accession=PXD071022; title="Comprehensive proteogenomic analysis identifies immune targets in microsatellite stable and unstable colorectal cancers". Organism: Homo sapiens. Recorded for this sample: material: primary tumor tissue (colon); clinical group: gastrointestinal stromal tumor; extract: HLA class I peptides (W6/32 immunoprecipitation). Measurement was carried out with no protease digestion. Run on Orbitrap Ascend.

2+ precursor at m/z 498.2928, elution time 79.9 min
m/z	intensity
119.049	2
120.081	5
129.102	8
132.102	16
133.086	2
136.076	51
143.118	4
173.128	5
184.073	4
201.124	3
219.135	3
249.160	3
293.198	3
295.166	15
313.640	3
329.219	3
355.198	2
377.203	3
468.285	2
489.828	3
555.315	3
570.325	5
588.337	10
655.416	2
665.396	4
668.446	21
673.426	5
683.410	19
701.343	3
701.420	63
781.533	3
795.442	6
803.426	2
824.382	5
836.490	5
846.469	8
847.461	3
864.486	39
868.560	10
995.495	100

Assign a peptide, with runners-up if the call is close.
KSLTGTLYL
Estimated confidence: confident, 99%

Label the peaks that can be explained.
132.102  y1
136.076  imm. Y
173.128  internal-SL-28
201.124  internal-SL
295.166  y2
329.219  b3
570.325  b6-18
588.337  b6
673.426  a7
683.410  b7-18
701.420  b7
836.490  a8
846.469  b8-18
847.461  b8-17
864.486  b8

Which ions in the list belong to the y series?
y1 and y2.

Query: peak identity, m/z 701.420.
mz=701.420; ion=b7; description=the first 7 residues (KSLTGTL), charge 1+

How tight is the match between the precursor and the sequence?
We calculate m/z 498.2922, so the error is +1.2 ppm.